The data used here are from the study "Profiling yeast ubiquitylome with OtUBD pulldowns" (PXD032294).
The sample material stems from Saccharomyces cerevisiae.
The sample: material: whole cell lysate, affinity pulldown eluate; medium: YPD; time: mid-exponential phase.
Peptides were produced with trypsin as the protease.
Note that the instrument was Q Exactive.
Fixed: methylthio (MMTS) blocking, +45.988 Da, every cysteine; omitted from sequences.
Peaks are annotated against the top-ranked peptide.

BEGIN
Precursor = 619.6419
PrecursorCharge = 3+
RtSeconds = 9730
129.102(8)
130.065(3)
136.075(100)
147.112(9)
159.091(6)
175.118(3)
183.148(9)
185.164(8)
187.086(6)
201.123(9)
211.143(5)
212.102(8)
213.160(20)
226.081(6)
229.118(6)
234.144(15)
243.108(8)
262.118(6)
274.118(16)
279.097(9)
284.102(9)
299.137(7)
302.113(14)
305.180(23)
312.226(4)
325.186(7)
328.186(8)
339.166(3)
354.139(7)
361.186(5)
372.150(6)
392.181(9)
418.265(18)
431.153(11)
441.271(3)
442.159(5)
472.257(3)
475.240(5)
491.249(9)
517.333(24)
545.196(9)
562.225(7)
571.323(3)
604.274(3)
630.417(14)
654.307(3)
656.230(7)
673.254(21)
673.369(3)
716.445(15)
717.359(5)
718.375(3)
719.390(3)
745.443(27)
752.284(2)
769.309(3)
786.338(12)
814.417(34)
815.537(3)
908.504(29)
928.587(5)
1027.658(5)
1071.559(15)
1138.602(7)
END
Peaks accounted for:
y1: 147.112
y2: 234.144
y3: 305.180
y4: 418.265
y5: 517.333
y6: 630.417
y7: 745.443
y8: 908.504
y9: 1071.559
b2: 302.113
b3: 431.153
b4: 545.196
b5: 673.254
b6: 786.338
y1-H2O: 129.102
y4-NH3^2: 201.123
b2-H2O: 284.102
b5-NH3: 656.230
b6-NH3: 769.309
a2: 274.118
int(IV-CO): 185.164
int(IV): 213.160
int(DI): 229.118
int(NQ): 243.108
int(YD): 279.097
int(DIV): 328.186
int(ENQ-H2O): 354.139
int(ENQ): 372.150
int(YDI): 392.181
int(DIVI): 441.271
int(YYD): 442.159
int(YDIV): 491.249
immonium Y: 136.075
immonium W: 159.091
Interpretation: DWENQLYYDIVIASK
Est. probability: 0.99
Other contenders: none
Chemical formula: C86H125N19O27 | Mass error: +2.5 ppm | Share of listed intensity explained: 73% | From protein: Arrestin-related trafficking adapter 3 (ALY2, P47029) | Protein's organism: Saccharomyces cerevisiae | Precursor neutral mass: 1855.904 Da